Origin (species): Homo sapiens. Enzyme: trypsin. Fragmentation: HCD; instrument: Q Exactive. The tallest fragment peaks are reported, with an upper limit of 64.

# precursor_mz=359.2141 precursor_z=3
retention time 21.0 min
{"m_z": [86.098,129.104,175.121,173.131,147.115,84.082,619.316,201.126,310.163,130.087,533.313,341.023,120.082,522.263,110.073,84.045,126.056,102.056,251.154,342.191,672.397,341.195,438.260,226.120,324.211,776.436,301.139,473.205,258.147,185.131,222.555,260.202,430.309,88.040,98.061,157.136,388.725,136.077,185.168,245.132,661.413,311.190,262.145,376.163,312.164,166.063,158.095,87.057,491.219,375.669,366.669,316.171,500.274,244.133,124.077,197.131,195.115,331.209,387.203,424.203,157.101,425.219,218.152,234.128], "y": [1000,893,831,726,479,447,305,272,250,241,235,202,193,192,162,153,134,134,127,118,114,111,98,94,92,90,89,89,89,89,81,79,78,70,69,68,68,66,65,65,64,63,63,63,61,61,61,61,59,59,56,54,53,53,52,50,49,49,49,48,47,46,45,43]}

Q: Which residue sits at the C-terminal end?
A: Lysine, K.

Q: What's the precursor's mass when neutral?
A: Take the m/z, subtract 1.00728, multiply what remains by 3, and you get 1074.620 Da.

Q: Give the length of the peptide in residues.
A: It has 10 residues.

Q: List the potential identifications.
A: SLVDKPFAAK
Probability: 99%
Alternatives: nothing close

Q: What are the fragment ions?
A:
immonium K-NH3 84.08
immonium L/I 86.10
immonium D 88.04
immonium F 120.08
y1-H2O 129.10
y1-NH3 130.09
y1 147.12
a2 173.13
b2 201.13
y2 218.15
internal-PFA 316.17
y6(2+) 331.21
y7(2+) 388.73
y8(2+) 438.26
y5 533.31
y6 661.41
y7 776.44

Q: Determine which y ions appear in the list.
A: y1, y2, y5, y6, y7 and y8.